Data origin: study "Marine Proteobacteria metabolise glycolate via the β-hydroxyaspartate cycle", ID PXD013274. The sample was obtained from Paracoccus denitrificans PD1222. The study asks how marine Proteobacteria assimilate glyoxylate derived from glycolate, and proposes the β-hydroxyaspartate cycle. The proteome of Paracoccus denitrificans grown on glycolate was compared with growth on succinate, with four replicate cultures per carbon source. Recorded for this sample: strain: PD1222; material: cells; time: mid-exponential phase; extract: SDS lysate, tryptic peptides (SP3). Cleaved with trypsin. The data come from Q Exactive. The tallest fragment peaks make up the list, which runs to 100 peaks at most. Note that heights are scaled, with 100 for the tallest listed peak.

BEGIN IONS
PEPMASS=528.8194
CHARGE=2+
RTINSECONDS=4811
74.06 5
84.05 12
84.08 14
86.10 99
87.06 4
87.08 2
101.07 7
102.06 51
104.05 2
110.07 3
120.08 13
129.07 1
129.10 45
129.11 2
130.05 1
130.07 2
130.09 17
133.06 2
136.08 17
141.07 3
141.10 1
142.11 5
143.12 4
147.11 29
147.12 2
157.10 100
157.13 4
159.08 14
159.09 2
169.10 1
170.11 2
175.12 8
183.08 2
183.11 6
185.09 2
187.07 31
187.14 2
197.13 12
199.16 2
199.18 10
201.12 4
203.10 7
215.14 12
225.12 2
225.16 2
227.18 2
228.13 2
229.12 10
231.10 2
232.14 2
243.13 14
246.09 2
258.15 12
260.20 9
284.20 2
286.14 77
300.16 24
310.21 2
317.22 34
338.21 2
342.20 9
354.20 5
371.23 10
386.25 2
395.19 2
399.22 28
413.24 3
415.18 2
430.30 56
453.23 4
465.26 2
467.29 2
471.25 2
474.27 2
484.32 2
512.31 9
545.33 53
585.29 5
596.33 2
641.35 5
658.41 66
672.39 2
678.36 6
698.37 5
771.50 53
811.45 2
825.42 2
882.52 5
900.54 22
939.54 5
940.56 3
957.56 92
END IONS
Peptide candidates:
#1 VGELIDLGIK (prob. 99%)
Modified residues: none | Molecular formula: C48H85N11O15 | Explained intensity: 85% | Backbone bonds with an ion: 9 of 9 | Protein: Protein RecA (recA, P95469) | Species: Paracoccus denitrificans | Order not shown by the fragments: none
Peak labels: 157.10: b2 | 86.10: imm L/I | 957.56: y9 | 286.14: b3 | 658.41: y6 | 430.30: y4 | 771.50: y7 | 545.33: y5 | 102.06: imm E | 129.10: a2 | 317.22: y3 | 187.07: GE internal | 147.11: y1 | 399.22: b4 | 300.16: GEL internal | 900.54: y8 | 130.09: y1-NH3 | 159.08: GE-CO internal | 243.13: EL internal | 84.08: imm K-NH3 | 258.15: a3 | 84.05: imm E-H2O | 215.14: EL-CO internal | 371.23: a4 | 199.18: LI-CO internal | 229.12: ID internal | 260.20: y2 | 512.31: b5 | 342.20: LID internal | 939.54: y9-H2O | 201.12: ID-CO internal | 413.24: GELI internal | 484.32: a5 | 227.18: LI internal | 225.12: EL-H2O internal | 284.20: LGI internal | 471.25: ELID internal | 386.25: y7++